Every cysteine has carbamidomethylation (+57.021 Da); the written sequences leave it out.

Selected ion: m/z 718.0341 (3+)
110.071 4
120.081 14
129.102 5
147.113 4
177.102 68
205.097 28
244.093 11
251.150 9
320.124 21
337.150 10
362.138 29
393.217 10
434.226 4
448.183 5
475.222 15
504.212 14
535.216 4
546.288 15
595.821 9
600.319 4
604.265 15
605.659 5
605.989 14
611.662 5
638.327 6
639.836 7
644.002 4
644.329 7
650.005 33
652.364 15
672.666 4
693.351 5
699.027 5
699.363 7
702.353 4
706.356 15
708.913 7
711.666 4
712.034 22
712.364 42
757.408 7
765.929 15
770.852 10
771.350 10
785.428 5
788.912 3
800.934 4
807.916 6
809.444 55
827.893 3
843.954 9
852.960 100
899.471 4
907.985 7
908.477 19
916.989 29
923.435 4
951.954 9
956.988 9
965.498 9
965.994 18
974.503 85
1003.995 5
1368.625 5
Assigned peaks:
147.113: y1 +K
434.226: y4 +TGE
546.288: y9^2
595.821: y10^2 +V
652.364: y11^2 +L
708.913: y12^2 +L
765.929: y13^2 +N
809.444: y14^2 +S
852.960: y15^2 +S
916.989: y16^2 +Q
611.662: y16^3
974.503: y17^2 +D
650.005: y17^3
699.027: y18^3 +F
205.097: b2 +GF
320.124: b3 +D
448.183: b4 +Q
535.216: b5 +S
129.102: y1-18
757.408: y13-17^2
800.934: y14-17^2
843.954: y15-18^2
907.985: y16-18^2
908.477: y16-17^2
965.498: y17-18^2
965.994: y17-17^2
177.102: a2
712.034: prec-18^3
712.364: prec-17^3
244.093: internal-DQ
110.071: imm H
120.081: imm F
699.363: y18^3+i
Best match: GFDQSSNLLVHQRVHTGEK (confidence 99%)
Precursor error: -0.8 ppm
Share of listed intensity explained: 73%
Bonds covered: 12 of 18
Measured neutral mass: 2151.080 Da
Stretches of unproven order: H11-H15, T16-E18

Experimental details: Sample details: run type: standard. Frag. method: HCD. Sample: chemically synthesised peptides.